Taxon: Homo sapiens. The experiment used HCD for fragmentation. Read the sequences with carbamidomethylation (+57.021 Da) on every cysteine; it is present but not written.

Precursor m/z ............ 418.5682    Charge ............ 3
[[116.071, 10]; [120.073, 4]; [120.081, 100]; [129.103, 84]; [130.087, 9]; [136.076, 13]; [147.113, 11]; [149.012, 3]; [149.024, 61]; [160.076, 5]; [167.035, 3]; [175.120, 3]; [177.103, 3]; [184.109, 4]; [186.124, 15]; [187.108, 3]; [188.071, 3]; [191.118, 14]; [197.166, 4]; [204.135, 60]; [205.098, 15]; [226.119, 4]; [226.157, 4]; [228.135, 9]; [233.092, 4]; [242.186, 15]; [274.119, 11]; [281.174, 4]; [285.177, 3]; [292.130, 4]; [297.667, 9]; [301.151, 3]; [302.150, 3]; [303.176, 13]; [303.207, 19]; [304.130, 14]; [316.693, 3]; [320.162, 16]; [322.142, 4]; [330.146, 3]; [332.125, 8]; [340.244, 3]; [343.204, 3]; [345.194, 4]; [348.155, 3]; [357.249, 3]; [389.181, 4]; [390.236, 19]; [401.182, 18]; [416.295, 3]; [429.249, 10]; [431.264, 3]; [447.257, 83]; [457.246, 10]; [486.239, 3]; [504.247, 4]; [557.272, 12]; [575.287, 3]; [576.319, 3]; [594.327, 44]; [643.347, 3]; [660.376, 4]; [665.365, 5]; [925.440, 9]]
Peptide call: LKPSYAFGSVGK - 99%
Modified residues: none
Molecular formula: C59H92N14O16
Precursor error: +1.0 ppm
Explained intensity: 69%
Bond coverage: 8 of 11
Protein's organism: Homo sapiens
Neutral mass: 1252.683 Da
Residues the ladder does not order: L1-K2, P3-Y5
Annotation: 120.081 F immonium; 129.103 y1-H2O+; 447.257 y5+; 204.135 y2+; 594.327 y6+; 390.236 y4+; 303.207 y3+; 242.186 b2+; 186.124 y2-H2O+; 205.098 internal-FG; 304.130 internal-SYA-H2O; 136.076 Y immonium; 274.119 internal-FGS-H2O; 147.113 y1+; 429.249 y5-H2O+; 297.667 y6++; 130.087 y1-NH3+; 665.365 y7+; 322.142 internal-SYA; 292.130 internal-FGS; 660.376 b6+; 226.157 internal-KP; 576.319 y6-H2O+; 348.155 internal-PSY; 187.108 y2-NH3+; 177.103 internal-FG-CO; 301.151 internal-GSVG; 330.146 internal-PSY-H2O; 643.347 b6-NH3+